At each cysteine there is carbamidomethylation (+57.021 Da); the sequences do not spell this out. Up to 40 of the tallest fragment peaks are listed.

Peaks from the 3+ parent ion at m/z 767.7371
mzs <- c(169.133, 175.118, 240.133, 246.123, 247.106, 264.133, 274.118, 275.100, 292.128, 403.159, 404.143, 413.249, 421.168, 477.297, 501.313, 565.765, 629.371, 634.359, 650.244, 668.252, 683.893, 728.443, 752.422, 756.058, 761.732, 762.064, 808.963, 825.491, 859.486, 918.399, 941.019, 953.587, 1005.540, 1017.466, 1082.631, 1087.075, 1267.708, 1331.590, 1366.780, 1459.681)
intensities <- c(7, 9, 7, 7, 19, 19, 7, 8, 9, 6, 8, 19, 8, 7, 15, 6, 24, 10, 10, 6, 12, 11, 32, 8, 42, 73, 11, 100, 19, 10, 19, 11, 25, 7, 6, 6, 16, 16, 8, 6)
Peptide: QYEYTIHVNAEKPVQGAVVR - firm
Modifications: none; Elemental formula: C103H161N29O31; Monoisotopic mass: 2300.1913 Da; Error: -0.8 ppm
Peak annotations:
175.118 y1
501.313 y5
629.371 y6
728.443 y7
825.491 y8
413.249 y8^2+
953.587 y9
477.297 y9^2+
1082.631 y10
1267.708 y12
634.359 y12^2+
1366.780 y13
683.893 y13^2+
752.422 y14^2+
808.963 y15^2+
859.486 y16^2+
941.019 y17^2+
1005.540 y18^2+
1087.075 y19^2+
292.128 b2
421.168 b3
274.118 b2-18
275.100 b2-17
403.159 b3-18
404.143 b3-17
668.252 b5-17
918.399 b7-17
1017.466 b8-17
565.765 b9-18^2+
1331.590 b11-17
1459.681 b12-17
264.133 a2
761.732 prec-18^3+
762.064 prec-17^3+

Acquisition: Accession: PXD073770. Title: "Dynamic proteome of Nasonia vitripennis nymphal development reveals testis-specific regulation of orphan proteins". Organism of origin: Nasonia vitripennis. Proteolysis: trypsin. The experiment used Q Exactive HF as its mass spectrometer.